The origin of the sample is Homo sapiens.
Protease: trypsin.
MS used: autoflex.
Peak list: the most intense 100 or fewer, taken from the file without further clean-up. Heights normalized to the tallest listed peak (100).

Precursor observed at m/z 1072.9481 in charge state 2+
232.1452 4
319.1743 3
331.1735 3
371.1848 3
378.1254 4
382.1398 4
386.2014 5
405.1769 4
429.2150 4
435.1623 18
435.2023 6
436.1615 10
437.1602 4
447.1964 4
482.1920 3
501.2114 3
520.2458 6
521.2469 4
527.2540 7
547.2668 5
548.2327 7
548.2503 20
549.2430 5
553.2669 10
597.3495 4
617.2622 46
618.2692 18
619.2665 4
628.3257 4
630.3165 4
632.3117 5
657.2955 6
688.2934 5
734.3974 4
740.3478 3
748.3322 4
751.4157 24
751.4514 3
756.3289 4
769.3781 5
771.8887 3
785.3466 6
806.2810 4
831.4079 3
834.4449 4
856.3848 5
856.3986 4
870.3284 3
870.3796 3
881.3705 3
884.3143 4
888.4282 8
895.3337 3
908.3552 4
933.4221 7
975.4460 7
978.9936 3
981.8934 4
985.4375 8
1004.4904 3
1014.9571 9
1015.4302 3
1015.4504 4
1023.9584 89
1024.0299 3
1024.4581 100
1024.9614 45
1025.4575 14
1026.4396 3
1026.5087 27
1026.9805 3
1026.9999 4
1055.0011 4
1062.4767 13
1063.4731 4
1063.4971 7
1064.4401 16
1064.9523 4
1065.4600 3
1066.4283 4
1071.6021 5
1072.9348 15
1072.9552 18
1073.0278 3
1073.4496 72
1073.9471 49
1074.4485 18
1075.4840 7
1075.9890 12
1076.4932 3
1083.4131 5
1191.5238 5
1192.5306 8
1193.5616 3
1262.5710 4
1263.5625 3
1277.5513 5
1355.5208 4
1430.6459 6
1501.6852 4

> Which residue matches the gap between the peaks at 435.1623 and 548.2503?
Taking the difference yields 113.0880, in agreement with leucine or isoleucine (L/I), residue mass 113.0841.

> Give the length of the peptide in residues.
Number of residues: 20.

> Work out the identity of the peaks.
319.1743 y3, 435.1623 b4, 436.1615 b4 iso1, 548.2503 b5, 553.2669 y5, 617.2622 b6-H3PO4, 618.2692 b6-H3PO4 iso1, 785.3466 b8-H3PO4, 856.3986 b9-H3PO4, 888.4282 y8, 975.4460 y9, 985.4375 b10-H3PO4, 1023.9584 prec-H3PO4^2, 1024.4581 prec-H3PO4^2 iso1, 1024.9614 prec-H3PO4^2 iso2, 1025.4575 prec-H3PO4^2 iso3, 1062.4767 y10, 1063.4731 y10 iso1, 1064.4401 prec-NH3^2, 1072.9552 prec^2, 1083.4131 b10, 1191.5238 y11, 1192.5306 y11 iso1, 1262.5710 y12, 1430.6459 y14

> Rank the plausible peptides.
[Gln->pyro-Glu]-QAHDLS[Phospho]PAAESSSTFSFSGR
Chance of being right: 99%

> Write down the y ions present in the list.
y3, y5, y8, y9, y10, y11, y12 and y14.

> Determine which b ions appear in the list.
b4, b5 and b10.

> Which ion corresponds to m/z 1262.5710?
The peak at m/z 1262.5710 belongs to y12, i.e. the last 12 residues (AESSSTFSFSGR), charge 1+.